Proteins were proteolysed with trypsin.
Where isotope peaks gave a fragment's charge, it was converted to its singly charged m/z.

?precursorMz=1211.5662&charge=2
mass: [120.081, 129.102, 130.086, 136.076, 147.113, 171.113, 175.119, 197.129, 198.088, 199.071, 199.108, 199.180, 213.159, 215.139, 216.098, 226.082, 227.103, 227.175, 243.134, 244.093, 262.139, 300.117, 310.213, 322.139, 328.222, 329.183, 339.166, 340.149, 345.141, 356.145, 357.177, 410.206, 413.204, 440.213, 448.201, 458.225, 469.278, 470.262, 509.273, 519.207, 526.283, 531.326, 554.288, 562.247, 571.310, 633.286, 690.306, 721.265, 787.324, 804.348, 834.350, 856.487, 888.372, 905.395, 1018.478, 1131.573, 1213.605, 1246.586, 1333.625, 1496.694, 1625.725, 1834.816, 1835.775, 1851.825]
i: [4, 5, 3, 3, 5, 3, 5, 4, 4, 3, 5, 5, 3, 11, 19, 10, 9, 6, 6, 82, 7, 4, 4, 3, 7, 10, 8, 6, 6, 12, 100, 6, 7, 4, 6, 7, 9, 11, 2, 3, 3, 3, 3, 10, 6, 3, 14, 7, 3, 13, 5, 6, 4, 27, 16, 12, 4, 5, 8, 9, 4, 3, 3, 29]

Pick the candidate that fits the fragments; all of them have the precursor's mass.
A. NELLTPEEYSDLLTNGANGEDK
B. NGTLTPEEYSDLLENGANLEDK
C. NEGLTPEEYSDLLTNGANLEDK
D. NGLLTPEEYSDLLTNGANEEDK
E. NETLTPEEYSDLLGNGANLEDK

NELLTPEEYSDLLTNGANGEDK, labeled A. b and y ions matched in the spectrum: 19 for A, 2 for B, 3 for C, 2 for D and 5 for E.

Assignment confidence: 99%
Ions assigned:
  129.102 y1-18
  130.086 y1-17
  136.076 Imm-Y
  147.113 y1
  171.113 int(TP-28)
  197.129 int(LT-18)
  199.108 int(TP)
  199.180 int(LL-28)
  215.139 int(LT)
  216.098 a2
  226.082 b2-18
  227.103 int(PE)
  227.175 int(LL)
  243.134 int(EL)
  244.093 b2
  262.139 y2
  310.213 int(LLT-18)
  328.222 int(LLT)
  329.183 a3
  339.166 b3-18
  340.149 b3-17
  356.145 int(PEE)
  357.177 b3
  448.201 y4
  470.262 b4
  519.207 int(PEEY)
  554.288 b5-17
  562.247 y5
  571.310 b5
  633.286 y6
  690.306 y7
  721.265 int(PEEYSD)
  787.324 y8-17
  804.348 y8
  888.372 y9-17
  905.395 y9
  1018.478 y10
  1131.573 y11
  1246.586 y12
  1333.625 y13
  1496.694 y14
  1625.725 y15
  1834.816 y17-17
  1851.825 y17